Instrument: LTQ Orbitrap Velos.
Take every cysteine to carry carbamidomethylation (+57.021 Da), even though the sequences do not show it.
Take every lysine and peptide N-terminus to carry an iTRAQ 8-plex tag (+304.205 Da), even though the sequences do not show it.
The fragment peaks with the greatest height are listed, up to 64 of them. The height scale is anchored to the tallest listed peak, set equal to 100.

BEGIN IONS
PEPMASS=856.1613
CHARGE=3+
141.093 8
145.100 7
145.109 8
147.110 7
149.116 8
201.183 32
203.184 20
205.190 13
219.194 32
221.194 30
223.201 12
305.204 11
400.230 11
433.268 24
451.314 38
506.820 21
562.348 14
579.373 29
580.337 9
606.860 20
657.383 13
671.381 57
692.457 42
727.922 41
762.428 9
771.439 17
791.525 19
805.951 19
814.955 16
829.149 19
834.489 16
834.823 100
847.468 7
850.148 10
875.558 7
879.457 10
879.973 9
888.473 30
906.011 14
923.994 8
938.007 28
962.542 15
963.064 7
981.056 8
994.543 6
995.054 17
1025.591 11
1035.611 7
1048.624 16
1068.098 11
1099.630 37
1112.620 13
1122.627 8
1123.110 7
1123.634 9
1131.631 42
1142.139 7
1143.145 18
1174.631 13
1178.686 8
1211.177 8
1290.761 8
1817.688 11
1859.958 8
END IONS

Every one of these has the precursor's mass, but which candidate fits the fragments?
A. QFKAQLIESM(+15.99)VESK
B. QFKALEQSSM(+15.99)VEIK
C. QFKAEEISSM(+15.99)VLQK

C.

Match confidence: 0.99
Matched peaks: y1 (451.314); y2 (579.373); y3 (692.457); y4 (791.525); y6 (1025.591); y7 (1112.620); b1 (433.268); b2 (580.337); b3²⁺ (506.820); b5²⁺ (606.860); b6²⁺ (671.381); b7²⁺ (727.922); b8²⁺ (771.439); b9²⁺ (814.955); b10²⁺ (888.473); b11²⁺ (938.007); b12²⁺ (994.543); y7-CH4SO (1048.624); y9-CH4SO (1290.761); b8-H2O²⁺ (762.428); b9-H2O²⁺ (805.951); parent-CH4SO³⁺ (834.823); parent-H2O³⁺ (850.148)